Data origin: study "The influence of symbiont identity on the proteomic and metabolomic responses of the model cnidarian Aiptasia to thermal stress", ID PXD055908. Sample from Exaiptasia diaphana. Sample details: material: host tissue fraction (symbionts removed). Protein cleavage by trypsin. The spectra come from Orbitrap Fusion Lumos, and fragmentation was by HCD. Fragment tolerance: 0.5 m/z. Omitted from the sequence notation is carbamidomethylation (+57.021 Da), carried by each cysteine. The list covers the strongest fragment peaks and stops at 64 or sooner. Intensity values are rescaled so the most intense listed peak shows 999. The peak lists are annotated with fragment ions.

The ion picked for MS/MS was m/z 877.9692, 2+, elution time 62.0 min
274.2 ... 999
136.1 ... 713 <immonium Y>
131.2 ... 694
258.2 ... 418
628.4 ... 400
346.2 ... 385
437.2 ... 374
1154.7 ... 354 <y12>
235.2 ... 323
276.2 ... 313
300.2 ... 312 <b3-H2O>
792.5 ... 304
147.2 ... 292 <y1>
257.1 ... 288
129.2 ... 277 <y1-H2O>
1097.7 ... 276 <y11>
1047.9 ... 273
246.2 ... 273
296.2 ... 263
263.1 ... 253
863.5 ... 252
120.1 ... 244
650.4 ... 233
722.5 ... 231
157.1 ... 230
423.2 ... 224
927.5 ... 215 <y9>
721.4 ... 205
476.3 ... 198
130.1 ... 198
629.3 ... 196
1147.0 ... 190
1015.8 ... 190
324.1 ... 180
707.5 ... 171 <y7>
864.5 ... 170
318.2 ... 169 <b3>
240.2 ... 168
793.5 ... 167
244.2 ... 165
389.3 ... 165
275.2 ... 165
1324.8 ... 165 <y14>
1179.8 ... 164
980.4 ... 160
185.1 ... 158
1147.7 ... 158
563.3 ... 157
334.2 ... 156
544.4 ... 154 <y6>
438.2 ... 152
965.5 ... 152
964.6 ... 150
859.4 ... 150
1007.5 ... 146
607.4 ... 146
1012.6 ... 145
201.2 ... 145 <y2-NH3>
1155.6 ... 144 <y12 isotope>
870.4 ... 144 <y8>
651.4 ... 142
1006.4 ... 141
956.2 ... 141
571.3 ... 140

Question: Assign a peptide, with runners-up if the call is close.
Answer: TESIGLGGLGYYGVAVAK
Assignment confidence: 99%
Runners-up: none in contention

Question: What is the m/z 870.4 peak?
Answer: mz=870.4; ion=y8; description=the last 8 residues (YYGVAVAK), charge 1+

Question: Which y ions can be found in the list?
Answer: y1, y6, y7, y8, y9, y11, y12 and y14.

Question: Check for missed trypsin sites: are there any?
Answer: No, none.